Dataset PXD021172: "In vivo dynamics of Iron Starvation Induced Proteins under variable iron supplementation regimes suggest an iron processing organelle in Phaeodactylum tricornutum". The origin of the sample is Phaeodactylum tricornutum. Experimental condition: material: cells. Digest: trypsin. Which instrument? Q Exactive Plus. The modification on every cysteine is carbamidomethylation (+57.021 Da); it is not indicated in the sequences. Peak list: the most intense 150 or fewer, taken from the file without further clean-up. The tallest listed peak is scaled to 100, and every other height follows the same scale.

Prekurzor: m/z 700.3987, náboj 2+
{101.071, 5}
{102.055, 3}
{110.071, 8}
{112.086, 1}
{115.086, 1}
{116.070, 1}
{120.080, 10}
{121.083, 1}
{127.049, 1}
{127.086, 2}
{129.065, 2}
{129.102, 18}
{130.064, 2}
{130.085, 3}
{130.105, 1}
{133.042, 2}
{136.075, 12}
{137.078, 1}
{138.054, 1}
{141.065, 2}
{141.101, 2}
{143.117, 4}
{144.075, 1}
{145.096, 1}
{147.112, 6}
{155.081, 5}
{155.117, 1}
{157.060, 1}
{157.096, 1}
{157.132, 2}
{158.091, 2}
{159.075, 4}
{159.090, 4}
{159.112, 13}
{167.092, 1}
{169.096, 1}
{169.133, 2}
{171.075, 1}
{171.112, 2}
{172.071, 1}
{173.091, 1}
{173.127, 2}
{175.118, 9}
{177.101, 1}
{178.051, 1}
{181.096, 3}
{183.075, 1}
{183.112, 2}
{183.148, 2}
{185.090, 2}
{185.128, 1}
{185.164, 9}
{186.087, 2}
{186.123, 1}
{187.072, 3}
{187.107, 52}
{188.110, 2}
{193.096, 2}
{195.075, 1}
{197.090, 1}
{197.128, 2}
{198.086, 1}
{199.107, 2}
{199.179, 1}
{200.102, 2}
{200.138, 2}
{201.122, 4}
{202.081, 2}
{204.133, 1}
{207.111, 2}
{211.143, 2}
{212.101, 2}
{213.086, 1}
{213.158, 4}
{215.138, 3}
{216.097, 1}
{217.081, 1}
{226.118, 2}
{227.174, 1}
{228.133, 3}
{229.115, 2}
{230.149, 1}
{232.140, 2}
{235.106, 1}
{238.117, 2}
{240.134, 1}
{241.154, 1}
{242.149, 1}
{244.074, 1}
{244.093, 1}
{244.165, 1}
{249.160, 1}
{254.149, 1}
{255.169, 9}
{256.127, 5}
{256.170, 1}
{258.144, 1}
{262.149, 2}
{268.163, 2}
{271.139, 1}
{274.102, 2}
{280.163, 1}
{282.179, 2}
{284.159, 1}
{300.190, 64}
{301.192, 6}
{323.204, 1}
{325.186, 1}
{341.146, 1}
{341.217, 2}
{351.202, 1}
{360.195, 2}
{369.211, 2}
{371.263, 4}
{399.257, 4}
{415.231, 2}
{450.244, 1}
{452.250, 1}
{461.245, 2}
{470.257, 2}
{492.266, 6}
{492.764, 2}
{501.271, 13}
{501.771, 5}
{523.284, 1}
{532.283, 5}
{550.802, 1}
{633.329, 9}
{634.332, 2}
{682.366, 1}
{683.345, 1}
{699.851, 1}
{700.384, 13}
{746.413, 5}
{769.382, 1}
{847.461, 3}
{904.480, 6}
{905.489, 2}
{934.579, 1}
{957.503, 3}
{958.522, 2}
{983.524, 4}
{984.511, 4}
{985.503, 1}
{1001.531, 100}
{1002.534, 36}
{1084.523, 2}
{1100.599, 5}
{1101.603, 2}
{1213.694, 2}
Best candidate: SVLVPGTLTATQGR
P(correct): 0.99
Modified residues: none; Chemical formula: C60H106N18O20; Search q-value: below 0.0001; From protein: Apyrase (PHATRDRAFT_14301, B7G4G2); Location: 27-40; Observed mass: 1398.783 Da; Residues whose order the peaks leave open: S1-V2
Ion assignments:
y10: 1001.53
b3: 300.19
b2: 187.11
y10 isotope: 1002.53
a2: 159.11
y10 2+: 501.27
y6: 633.33
int. VL-CO: 185.16
y1: 175.12
y9: 904.48
b3 isotope: 301.19
y10-H2O 2+: 492.27
y10 2+ isotope: 501.77
int. PGT: 256.13
int. PG: 155.08
immonium Q: 101.07
y5: 532.28
y11: 1100.60
y7: 746.41
y10-NH3: 984.51
b4: 399.26
a4: 371.26
y10-H2O: 983.52
int. VL: 213.16
int. GT: 159.08
y8: 847.46
int. TL: 215.14
b2 isotope: 188.11
y4: 461.25
y9 isotope: 905.49
int. VP: 197.13
int. PG-CO: 127.09
b3-H2O: 282.18
y10-H2O 2+ isotope: 492.76
y12: 1213.69
y6 isotope: 634.33
int. PGT-H2O: 238.12
int. VP-CO: 169.13
y2: 232.14
int. PGTL: 369.21
int. QG: 186.09
y11 isotope: 1101.60
y8-H2O 2+: 415.23
int. GT-H2O: 141.07
y3: 360.20
y1-NH3: 158.09
int. PGTLT: 470.26
int. TA: 173.09
b2-H2O: 169.10
y11 2+: 550.80
immonium R-NH3: 112.09
int. VPG: 254.15
int. TA-CO: 145.10